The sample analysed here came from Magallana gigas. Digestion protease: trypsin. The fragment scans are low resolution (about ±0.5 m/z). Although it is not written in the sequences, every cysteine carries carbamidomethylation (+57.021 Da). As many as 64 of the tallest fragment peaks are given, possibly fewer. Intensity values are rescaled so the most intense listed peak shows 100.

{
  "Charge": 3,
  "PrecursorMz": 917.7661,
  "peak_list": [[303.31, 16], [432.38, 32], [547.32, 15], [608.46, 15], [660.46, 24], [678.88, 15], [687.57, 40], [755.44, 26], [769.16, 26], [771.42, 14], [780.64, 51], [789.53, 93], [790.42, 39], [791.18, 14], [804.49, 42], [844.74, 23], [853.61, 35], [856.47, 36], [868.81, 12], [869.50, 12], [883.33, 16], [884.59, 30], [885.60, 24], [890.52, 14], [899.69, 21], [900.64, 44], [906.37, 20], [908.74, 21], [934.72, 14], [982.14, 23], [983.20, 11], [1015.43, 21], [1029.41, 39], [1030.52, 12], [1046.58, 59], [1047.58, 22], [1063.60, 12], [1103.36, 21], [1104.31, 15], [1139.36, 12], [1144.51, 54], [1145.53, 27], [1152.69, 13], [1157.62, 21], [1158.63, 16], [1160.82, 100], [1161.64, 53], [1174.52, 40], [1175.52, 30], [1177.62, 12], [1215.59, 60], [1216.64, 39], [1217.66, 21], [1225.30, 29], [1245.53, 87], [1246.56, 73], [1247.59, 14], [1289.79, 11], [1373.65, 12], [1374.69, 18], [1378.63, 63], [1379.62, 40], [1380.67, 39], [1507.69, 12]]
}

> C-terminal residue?
R, arginine.

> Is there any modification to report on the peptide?
No.

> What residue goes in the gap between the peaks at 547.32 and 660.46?
That is a gap of 113.14, so it matches leucine or isoleucine (L/I) (residue mass 113.08).

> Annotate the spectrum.
303.31 [y_2] | 432.38 [y_3] | 547.32 [y_4] | 608.46 [b_10^2 or b_5-H2O] | 660.46 [y_5] | 687.57 [y_11^2] | 755.44 [b_6] | 769.16 [y_12^2] | 771.42 [y_6-H2O] | 780.64 [b_13-H2O^2] | 789.53 [y_6 or b_13^2] | 804.49 [y_13^2] | 853.61 [b_14^2] | 868.81 [y_14^2] | 884.59 [b_7] | 908.74 [b_15-H2O^2] | 934.72 [y_15^2] | 982.14 [b_16^2] | 1015.43 [b_8] | 1046.58 [y_8 or b_17^2] | 1063.60 [y_17^2] | 1103.36 [b_18^2] | 1144.51 [b_9] | 1145.53 [b_9 13C] | 1157.62 [y_9-NH3] | 1158.63 [y_9-NH3 13C] | 1160.82 [b_19^2] | 1174.52 [y_9] | 1175.52 [y_9 13C] | 1215.59 [b_10] | 1216.64 [b_10 13C] | 1225.30 [b_20^2] | 1245.53 [y_10] | 1246.56 [y_10 13C] | 1373.65 [y_11] | 1378.63 [b_11] | 1379.62 [b_11 13C]

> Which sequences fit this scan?
1. IRELNEEMEAYKAQQEELDEQR | 99%

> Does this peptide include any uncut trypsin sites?
No cut occurred after R2 and K12, so the count is 2.